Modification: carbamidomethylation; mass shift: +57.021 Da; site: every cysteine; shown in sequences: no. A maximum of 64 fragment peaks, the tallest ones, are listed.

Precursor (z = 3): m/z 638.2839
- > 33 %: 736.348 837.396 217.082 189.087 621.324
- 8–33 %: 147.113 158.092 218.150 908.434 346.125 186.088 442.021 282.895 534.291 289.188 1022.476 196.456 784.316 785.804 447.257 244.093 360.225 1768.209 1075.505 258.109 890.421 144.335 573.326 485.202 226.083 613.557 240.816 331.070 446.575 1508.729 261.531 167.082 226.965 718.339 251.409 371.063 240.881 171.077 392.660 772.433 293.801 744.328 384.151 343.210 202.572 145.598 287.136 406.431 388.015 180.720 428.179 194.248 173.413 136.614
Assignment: SEENGTTTANATDSSSAAAK, confident, 99%
Monoisotopic mass: 1911.8294 Da; Error: +0.3 ppm; Explained intensity: 61%; Protein match: RNA helicase (DDX19B, A0A671WUJ4); Protein's organism: Sparus aurata; Measured neutral mass: 1911.830 Da; Order not shown by the fragments: S1-E2, N4-A9
Fragment ions: y8 (736.348); y9 (837.396); b2 (217.082); a2 (189.087); y7 (621.324); y1 (147.113); int(AN-CO) (158.092); y2 (218.150); y10 (908.434); b3 (346.125); int(AN) (186.088); y6 (534.291); y3 (289.188); y11 (1022.476); y5 (447.257); int(EN) (244.093); y4 (360.225); y12-H2O (1075.505); y10-H2O (890.421); int(EN-H2O) (226.083); y8-H2O (718.339); int(TAN) (287.136)

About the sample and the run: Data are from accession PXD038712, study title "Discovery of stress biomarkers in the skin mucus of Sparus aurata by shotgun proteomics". The sample derives from Sparus aurata. Sample conditions: material: skin mucus; treatment: hypoxia. Enzyme: trypsin. Run on Q Exactive.